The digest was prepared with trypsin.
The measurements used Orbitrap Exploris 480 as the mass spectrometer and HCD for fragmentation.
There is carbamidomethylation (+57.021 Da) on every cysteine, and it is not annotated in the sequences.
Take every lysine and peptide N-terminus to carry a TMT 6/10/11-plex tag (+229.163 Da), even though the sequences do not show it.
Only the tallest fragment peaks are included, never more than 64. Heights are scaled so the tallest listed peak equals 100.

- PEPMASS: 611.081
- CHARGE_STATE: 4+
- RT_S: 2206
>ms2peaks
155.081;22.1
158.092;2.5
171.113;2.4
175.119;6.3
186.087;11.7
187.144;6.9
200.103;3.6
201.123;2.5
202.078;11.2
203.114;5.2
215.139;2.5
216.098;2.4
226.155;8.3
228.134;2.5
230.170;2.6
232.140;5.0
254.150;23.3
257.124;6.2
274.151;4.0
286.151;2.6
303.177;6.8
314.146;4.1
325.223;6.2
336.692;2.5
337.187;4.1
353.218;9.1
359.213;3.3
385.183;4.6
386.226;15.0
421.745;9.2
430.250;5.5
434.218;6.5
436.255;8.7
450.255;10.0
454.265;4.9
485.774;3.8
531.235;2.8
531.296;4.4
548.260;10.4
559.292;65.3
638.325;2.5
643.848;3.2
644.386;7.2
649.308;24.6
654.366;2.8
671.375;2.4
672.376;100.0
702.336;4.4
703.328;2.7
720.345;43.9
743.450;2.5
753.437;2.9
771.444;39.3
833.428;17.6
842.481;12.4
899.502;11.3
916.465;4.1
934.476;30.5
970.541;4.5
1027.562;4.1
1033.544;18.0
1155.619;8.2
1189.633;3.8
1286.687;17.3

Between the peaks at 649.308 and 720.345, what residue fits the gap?
A gap of 71.037 fits alanine (A), residue mass 71.037.

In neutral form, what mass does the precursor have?
2440.295 Da; that is (m/z − 1.00728) times 4.

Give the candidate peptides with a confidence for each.
EAEIVAGAGQPGVVTIATNMAGR (confident)

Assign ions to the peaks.
175.119: y1, 232.140: y2, 303.177: y3, 434.218: y4, 548.260: y5, 649.308: y6, 720.345: y7, 833.428: y8, 934.476: y9, 1033.544: y10, 1189.633: y12, 1286.687: y13, 643.848: y13²⁺, 359.213: b1, 430.250: b2, 559.292: b3, 672.376: b4, 771.444: b5, 842.481: b6, 899.502: b7, 970.541: b8, 1027.562: b9, 1155.619: b10, 158.092: y1-NH3, 286.151: y3-NH3, 531.235: y5-NH3, 702.336: y7-H2O, 916.465: y9-H2O, 654.366: b4-H2O, 753.437: b5-H2O, 531.296: a3, 743.450: a5, 155.081: int PG, 171.113: int VA, 186.087: int GQ, 187.144: int TI-CO, 200.103: int AGA, 201.123: int VT, 215.139: int TI, 216.098: int TN, 228.134: int VAG, 254.150: int PGV, 257.124: int AGQ, 314.146: int GAGQ, 353.218: int PGVV, 454.265: int PGVVT, 230.170: intact tag

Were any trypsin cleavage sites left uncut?
No missed sites.